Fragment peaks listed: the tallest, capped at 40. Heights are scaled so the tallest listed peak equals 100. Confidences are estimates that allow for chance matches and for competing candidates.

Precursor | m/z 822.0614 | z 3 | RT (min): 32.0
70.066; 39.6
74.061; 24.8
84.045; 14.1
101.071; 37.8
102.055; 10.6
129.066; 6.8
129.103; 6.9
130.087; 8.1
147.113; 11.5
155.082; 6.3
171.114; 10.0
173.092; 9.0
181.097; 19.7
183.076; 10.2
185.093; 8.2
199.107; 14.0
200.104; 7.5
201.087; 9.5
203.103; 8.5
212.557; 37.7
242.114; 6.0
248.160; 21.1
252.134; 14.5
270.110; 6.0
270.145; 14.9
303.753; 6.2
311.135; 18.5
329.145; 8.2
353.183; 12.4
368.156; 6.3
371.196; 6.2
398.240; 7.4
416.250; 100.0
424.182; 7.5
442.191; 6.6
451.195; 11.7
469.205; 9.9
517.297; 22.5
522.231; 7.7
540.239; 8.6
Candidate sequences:
1) EAQGTATSAEPTATTTTDNVTPATK (prob. 90%)
Mods: none
Intensity explained: 80%
Bonds covered: 6 of 24
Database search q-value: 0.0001
Measured neutral mass: 2463.162 Da
Stretches of unproven order: E1-A2, G4-V20, P22-A23
Annotated peaks: {"y4+": 416.25, "P immonium": 70.07, "Q immonium": 101.07, "y1++": 74.06, "y5+": 517.30, "y2+": 248.16, "int(PT-H2O)": 181.10, "b3-H2O+": 311.14, "int(PTA)": 270.15, "int(PTA-H2O)": 252.13, "E-H2O immonium": 84.05, "int(PT)": 199.11, "y1+": 147.11, "a1+": 102.06, "b2-H2O+": 183.08, "int(PT-CO)": 171.11, "b5-H2O+": 469.21, "b2+": 201.09, "a2+": 173.09, "b6-H2O+": 540.24, "int(TT)": 203.10, "int(TT-H2O)": 185.09, "b3+": 329.15, "y1-NH3+": 130.09, "int(AQ)": 200.10, "y4-H2O+": 398.24, "y1-H2O+": 129.10, "b4-H2O+": 368.16}

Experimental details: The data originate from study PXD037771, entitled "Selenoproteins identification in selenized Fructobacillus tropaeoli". The biological source of the sample is Fructobacillus tropaeoli. Sample conditions: strain: CRL 2034; material: cell-free extract; medium: MRSf; time: 24 h growth; extract: size-exclusion chromatography selenium peak fraction, trypsin digest. Peptides were generated by digestion with trypsin. Spectra were acquired by HCD fragmentation; the instrument was Q Exactive HF.